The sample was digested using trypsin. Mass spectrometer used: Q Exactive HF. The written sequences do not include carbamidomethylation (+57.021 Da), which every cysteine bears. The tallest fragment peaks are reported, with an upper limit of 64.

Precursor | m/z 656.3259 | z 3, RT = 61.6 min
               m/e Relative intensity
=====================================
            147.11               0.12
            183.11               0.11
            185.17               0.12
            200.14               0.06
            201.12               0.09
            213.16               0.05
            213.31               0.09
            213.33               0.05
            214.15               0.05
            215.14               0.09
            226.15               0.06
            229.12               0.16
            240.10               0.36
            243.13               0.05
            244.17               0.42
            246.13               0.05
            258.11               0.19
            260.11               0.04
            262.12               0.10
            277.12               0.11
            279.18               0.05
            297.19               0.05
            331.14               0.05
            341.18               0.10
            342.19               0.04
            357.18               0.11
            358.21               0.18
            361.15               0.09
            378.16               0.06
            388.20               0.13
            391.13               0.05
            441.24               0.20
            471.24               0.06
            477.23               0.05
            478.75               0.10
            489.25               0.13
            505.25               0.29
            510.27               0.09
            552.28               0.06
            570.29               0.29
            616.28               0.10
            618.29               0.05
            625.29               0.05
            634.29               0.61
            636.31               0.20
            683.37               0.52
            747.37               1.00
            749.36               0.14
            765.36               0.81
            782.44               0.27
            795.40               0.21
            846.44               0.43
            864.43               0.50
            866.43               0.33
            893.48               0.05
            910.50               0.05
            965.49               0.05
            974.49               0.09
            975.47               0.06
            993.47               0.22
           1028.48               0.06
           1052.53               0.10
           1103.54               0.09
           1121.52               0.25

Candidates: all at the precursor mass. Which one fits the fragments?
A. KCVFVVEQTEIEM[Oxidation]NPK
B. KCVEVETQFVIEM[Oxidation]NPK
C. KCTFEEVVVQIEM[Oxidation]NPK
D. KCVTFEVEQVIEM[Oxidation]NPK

D; KCVTFEVEQVIEM[Oxidation]NPK. The matched b and y ions number 7 for A, 9 for B, 8 for C and 17 for D.

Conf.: 0.99
Fragment matches: y1 (147.11) | y2 (244.17) | y3 (358.21) | y4 (505.25) | y5 (634.29) | y6 (747.37) | y7 (846.44) | y8 (974.49) | y9 (1103.54) | y9^2+ (552.28) | b3 (388.20) | b4 (489.25) | b5 (636.31) | b6 (765.36) | b7 (864.43) | b8 (993.47) | b9 (1121.52) | y2-H2O (226.15) | y3-NH3 (341.18) | y4-CH4SO (441.24) | y5-CH4SO (570.29) | y5-H2O (616.28) | y6-CH4SO (683.37) | y7-CH4SO (782.44) | y8-CH4SO (910.50) | y8-H2O^2+ (478.75) | b4-H2O (471.24) | b8-H2O (975.47) | int VT-H2O (183.11) | int VI-CO (185.17) | int VT (201.12) | int VI (213.16) | int IE-CO (215.14) | int EV (229.12) | int EQ-H2O (240.10) | int IE (243.13) | int EQ (258.11) | int CV (260.11) | int FE (277.12) | int VEQ (357.18) | int CVT (361.15) | int TFE (378.16) | int EM[Oxidation]N (391.13) | int VTFE (477.23)